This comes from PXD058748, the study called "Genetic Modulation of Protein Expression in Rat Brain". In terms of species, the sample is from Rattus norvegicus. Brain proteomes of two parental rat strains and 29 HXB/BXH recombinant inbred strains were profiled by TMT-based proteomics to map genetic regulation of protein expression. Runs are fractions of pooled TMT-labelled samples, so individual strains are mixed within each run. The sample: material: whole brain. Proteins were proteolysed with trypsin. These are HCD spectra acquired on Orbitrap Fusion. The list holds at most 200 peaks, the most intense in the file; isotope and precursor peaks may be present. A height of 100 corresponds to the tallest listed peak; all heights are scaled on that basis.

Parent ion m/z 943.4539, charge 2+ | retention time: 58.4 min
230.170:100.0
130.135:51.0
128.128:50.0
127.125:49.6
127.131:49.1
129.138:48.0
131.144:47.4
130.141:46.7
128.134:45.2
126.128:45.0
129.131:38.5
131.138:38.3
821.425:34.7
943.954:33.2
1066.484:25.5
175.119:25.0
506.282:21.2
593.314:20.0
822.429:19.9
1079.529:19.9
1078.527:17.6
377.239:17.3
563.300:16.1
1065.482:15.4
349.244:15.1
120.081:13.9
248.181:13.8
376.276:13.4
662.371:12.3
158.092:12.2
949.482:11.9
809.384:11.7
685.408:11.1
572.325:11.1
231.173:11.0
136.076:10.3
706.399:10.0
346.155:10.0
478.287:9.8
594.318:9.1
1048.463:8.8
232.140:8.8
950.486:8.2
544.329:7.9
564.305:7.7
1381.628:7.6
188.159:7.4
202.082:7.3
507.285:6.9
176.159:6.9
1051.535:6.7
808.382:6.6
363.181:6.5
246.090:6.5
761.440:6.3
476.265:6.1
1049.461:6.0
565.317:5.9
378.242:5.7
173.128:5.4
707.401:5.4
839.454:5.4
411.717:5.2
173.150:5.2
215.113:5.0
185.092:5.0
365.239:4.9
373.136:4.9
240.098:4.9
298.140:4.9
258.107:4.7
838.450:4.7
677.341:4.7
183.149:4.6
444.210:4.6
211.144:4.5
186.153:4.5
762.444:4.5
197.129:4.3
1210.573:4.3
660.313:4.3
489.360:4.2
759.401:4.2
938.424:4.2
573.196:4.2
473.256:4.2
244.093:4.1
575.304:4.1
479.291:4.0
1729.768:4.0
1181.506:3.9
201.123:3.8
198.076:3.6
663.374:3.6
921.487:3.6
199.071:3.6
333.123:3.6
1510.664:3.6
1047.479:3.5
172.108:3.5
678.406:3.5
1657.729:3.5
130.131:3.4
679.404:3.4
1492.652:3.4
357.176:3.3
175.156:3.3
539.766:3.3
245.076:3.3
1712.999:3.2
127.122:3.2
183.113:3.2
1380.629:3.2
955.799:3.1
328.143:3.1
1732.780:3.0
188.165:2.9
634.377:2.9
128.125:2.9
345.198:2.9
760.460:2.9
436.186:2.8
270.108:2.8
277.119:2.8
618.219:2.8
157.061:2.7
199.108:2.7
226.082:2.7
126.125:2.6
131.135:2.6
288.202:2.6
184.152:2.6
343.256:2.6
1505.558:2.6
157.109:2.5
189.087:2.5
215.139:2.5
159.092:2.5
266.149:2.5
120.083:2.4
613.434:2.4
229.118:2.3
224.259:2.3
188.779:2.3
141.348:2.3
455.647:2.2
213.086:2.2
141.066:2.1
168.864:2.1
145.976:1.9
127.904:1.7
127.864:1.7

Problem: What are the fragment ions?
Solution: Imm-F 120.081; tag reporter 126.125; tag reporter 126.128; tag reporter 127.122; tag reporter 127.125; tag reporter 127.131; tag reporter 128.125; tag reporter 128.128; tag reporter 128.134; tag reporter 129.131; tag reporter 129.138; tag reporter 130.131; tag reporter 130.135; tag reporter 130.141; tag reporter 131.135; tag reporter 131.138; tag reporter 131.144; y1-H2O 157.109; y1-NH3 158.092; y1 175.119; y2-NH3 215.113; cleaved tag 230.170; cleaved tag M+1 231.173; y2 232.140; internal MNS 333.123; y3-NH3 346.155; a1 349.244; internal LDQ 357.176; y3 363.181; internal DQE 373.136; b1 377.239; b1 M+1 378.242; internal SLDQ 444.210; y4 476.265; a2 478.287; a2 M+1 479.291; b2 506.282; b2 M+1 507.285; y5 563.300; y5 M+1 564.305; a3 565.317; b3-H2O 575.304; b3 593.314; b3 M+1 594.318; y6-NH3 660.313; y6 677.341; a4 678.406; b4 706.399; b4 M+1 707.401; y7 808.382; b5 821.425; b5 M+1 822.429; a6 921.487; b6 949.482; b6 M+1 950.486; y9-H2O 1047.479; y9-NH3 1048.463; y9-NH3 M+1 1049.461; y9 1065.482; b7 1078.527; b7 M+1 1079.529; y12 1380.629; y13-NH3 1492.652

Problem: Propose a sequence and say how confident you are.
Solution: [TMT6plex]-FESLDQEMNSLMGR [0.99]

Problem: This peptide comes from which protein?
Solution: Spectrin, beta, non-erythrocytic 4 (Sptbn4, A0A0G2K677), residues 967 to 980; the same sequence is also encoded elsewhere (other genes: 1).

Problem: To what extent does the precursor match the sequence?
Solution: Compared with the calculated m/z (943.4529), the error amounts to +1.0 ppm.

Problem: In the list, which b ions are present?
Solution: b1, b2, b3, b4, b5, b6 and b7.